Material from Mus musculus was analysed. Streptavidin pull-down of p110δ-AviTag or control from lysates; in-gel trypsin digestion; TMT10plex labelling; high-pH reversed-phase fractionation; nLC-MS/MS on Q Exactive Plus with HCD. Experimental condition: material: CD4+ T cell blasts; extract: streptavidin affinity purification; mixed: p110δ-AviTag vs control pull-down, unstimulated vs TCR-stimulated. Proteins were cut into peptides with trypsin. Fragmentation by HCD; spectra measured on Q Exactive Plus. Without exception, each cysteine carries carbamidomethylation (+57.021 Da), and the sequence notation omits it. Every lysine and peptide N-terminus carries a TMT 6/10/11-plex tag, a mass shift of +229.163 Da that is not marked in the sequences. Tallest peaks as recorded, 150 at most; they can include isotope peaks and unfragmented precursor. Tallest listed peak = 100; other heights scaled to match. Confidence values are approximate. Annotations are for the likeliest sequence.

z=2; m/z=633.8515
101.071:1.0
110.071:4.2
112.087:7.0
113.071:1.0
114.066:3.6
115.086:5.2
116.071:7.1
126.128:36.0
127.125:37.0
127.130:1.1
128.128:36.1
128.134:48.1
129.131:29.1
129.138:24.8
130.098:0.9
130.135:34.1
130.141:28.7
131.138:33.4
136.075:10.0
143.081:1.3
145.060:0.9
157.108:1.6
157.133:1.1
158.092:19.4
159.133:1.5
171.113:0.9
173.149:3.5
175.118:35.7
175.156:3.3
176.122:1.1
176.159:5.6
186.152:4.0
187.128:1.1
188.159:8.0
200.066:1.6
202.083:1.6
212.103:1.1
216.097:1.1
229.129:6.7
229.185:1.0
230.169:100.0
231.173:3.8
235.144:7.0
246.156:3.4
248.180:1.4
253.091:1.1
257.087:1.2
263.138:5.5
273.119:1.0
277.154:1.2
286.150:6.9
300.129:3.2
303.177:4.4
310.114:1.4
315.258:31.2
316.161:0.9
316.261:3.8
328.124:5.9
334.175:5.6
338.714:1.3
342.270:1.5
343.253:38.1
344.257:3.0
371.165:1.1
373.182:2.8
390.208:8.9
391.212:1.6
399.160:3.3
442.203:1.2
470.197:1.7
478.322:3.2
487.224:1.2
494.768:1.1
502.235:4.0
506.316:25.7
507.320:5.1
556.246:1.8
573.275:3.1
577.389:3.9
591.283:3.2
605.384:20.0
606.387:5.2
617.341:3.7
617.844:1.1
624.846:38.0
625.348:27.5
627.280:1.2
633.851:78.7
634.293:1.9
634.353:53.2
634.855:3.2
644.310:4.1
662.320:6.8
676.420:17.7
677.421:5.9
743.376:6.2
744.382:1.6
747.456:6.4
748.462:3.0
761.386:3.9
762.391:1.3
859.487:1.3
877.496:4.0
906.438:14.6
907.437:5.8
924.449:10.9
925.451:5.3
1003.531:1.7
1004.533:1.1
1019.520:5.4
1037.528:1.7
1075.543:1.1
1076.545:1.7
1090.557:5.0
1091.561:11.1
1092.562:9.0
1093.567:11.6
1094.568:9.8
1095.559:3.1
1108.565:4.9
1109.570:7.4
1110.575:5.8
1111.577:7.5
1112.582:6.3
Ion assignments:
mz,ion
101.071,imm Q
112.087,imm R-NH3
126.128,reporter
127.125,reporter
127.130,reporter
128.128,reporter
128.134,reporter
129.131,reporter
129.138,reporter
130.135,reporter
130.141,reporter
131.138,reporter
136.075,imm Y
157.108,y_1-H2O
158.092,y_1-NH3
175.118,y_1
176.122,y_1 13C
230.169,tag ion
231.173,tag ion 13C
235.144,int(YV-CO)
263.138,int(YV)
286.150,y_2-NH3
303.177,y_2
315.258,a_1
316.261,a_1 13C
343.253,b_1
344.257,b_1 13C
478.322,a_2
506.316,b_2
507.320,b_2 13C
577.389,a_3
605.384,b_3
606.387,b_3 13C
624.846,prec-H2O++
625.348,prec-H2O++ 13C
633.851,prec++
634.353,prec++ 13C
634.855,prec++ 13C2
644.310,y_5-H2O
662.320,y_5
743.376,y_6-H2O
744.382,y_6-H2O 13C
761.386,y_6
762.391,y_6 13C
906.438,y_7-H2O
907.437,y_7-H2O 13C
924.449,y_7
925.451,y_7 13C
First choice: LYVDFPQR
P(correct): 0.90
Elemental formula: C57[13C]4H92N13[15N]O15
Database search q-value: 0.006